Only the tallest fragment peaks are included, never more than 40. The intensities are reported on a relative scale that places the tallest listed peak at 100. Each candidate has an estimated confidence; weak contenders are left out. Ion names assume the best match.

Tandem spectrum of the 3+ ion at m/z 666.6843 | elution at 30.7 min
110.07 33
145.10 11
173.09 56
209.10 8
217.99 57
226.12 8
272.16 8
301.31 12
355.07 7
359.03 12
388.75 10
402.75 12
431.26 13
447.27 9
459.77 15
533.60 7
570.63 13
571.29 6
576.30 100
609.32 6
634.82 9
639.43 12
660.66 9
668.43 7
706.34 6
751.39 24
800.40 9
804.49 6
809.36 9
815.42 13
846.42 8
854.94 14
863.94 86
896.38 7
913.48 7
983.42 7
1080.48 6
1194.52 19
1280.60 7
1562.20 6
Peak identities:
447.27: y4
751.39: y14²⁺
815.42: y15²⁺
863.94: y16²⁺
576.30: y16³⁺
913.48: y17²⁺
609.32: y17³⁺
173.09: b2
272.16: b3
854.94: y16-H2O²⁺
145.10: a2
Peptide candidates:
1. TAVPQGQETLSRAPDGRSK (strong, 90%)
Chemical formula: C82H140N28O30; Theoretical neutral mass: 1997.0290 Da; Mass error: +1.0 ppm; Explained intensity: 50%; Backbone bonds with an ion: 5 of 18; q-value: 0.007; Protein: Ankyrin-2 (Ank2, Q8C8R3); Position in protein: 3324-3342; Measured neutral mass: 1997.031 Da; Order not shown by the fragments: T1-A2, G6-D15, G16-K19

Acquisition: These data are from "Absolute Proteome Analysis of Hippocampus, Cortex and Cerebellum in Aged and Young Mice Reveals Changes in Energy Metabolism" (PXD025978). Organism of origin: Mus musculus. The sample: strain: C57BL/10J; extract: SDS lysate, MED FASP LysC and trypsin digest. Enzyme used for proteolysis: trypsin. Spectra were acquired by HCD fragmentation; the instrument was Q Exactive HF.